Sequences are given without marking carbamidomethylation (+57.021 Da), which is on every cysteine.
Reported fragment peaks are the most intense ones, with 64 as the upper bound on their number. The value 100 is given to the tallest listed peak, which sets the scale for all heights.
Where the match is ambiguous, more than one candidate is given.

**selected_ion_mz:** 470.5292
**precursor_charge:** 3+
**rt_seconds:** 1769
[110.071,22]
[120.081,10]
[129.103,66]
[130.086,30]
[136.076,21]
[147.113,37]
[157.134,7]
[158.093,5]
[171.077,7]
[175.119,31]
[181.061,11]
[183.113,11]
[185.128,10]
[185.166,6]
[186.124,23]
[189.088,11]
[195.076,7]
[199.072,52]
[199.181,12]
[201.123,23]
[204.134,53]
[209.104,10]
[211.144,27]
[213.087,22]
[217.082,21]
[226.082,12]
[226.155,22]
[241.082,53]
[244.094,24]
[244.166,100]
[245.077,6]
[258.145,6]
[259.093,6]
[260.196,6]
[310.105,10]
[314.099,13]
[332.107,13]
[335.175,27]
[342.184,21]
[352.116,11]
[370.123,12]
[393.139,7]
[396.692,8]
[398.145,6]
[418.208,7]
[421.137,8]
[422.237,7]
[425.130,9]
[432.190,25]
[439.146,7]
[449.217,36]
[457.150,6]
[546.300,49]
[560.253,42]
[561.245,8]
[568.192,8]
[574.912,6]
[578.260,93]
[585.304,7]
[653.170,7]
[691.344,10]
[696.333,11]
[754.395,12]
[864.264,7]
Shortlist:
  EEESEDIENMGK (0.99)
PTMs: none; Elemental formula: C55H88N14O27S; Theoretical neutral mass: 1408.5664 Da; Matched intensity: 43%; Cleavages seen: 7 of 11; Measured neutral mass: 1408.566 Da; Stretches of unproven order: E3-D6
Explained peaks:
y1-H2O 129.103
y1-NH3 130.086
y1 147.113
y2-H2O 186.124
y2 204.134
b2-H2O 241.082
b2 259.093
SED-H2O internal 314.099
SED internal 332.107
y3 335.175
b3-H2O 370.123
y4-NH3 432.190
y4 449.217
y5-H2O 560.253
y5 578.260
y6 691.344

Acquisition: Sample organism: Homo sapiens. The protease here was trypsin. The spectra were recorded with HCD fragmentation.